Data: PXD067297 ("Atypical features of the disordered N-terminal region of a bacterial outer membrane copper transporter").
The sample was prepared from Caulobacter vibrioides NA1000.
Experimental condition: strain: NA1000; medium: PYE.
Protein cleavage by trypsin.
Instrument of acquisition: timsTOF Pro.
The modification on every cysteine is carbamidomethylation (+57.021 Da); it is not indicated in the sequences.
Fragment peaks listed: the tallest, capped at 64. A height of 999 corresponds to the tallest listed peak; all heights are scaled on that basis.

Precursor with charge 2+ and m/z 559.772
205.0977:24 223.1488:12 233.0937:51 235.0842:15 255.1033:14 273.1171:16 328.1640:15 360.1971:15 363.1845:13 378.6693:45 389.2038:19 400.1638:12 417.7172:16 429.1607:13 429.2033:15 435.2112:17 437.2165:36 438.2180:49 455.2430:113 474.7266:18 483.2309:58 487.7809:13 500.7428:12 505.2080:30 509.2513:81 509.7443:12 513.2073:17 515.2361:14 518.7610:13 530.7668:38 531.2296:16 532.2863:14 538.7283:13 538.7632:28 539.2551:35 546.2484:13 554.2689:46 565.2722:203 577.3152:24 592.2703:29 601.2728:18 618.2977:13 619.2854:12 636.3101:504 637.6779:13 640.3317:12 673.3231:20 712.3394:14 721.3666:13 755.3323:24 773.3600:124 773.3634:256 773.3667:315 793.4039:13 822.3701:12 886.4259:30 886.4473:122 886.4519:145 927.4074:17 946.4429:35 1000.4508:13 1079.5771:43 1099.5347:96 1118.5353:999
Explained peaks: 205.0977 -> a2; 233.0937 -> b2; 273.1171 -> y2-NH3; 328.1640 -> b3-H2O; 378.6693 -> y6-NH3^2; 435.2112 -> y7-NH3^2; 437.2165 -> y3; 455.2430 -> a4; 483.2309 -> b4; 500.7428 -> y8-NH3^2; 509.2513 -> y8^2; 554.2689 -> b5; 565.2722 -> y4; 618.2977 -> y5-H2O; 619.2854 -> y5-NH3; 636.3101 -> y5; 773.3667 -> y6; 886.4519 -> y7; 927.4074 -> b8-NH3; 1000.4508 -> y8-NH3; 1118.5353 -> parent
Putative IDs:
1. TMLHAQFDR [99%]
Mods: none | Calculated mass: 1117.5339 Da | Explained intensity: 67% | Cleavages seen: 6 of 8 | Taxon: Caulobacter vibrioides | Precursor neutral mass: 1117.529 Da | Peptide ends: one end was not made by the enzyme | Order not shown by the fragments: F7-R9